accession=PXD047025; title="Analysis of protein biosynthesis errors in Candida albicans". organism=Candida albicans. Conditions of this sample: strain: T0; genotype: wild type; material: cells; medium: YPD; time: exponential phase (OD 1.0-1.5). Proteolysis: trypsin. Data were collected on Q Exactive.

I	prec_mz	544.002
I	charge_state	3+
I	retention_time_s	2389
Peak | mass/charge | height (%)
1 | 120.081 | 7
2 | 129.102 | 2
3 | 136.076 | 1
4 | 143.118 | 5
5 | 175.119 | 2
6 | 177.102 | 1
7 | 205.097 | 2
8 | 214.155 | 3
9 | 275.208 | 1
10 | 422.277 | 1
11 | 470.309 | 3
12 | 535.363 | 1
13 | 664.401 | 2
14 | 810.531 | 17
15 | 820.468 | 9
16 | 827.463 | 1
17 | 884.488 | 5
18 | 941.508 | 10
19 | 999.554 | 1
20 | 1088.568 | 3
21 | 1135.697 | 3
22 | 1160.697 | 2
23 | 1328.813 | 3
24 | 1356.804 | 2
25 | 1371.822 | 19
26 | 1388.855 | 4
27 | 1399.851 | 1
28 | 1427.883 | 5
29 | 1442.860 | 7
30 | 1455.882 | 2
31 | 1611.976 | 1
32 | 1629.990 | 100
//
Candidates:
- (+57.02)-IAPRPIDALRPVVR - 0.40
Interpreted peaks: 143.118 is a1, 175.119 is y1, 214.155 is a2, 470.309 is y4, 810.531 is y7, 820.468 is b7, 1135.697 is y10, 1160.697 is b10, 1328.813 is a12, 1356.804 is b12, 1371.822 is y12-NH3, 1388.855 is y12, 1427.883 is a13, 1442.860 is y13-NH3, 1455.882 is b13, 1629.990 is precursor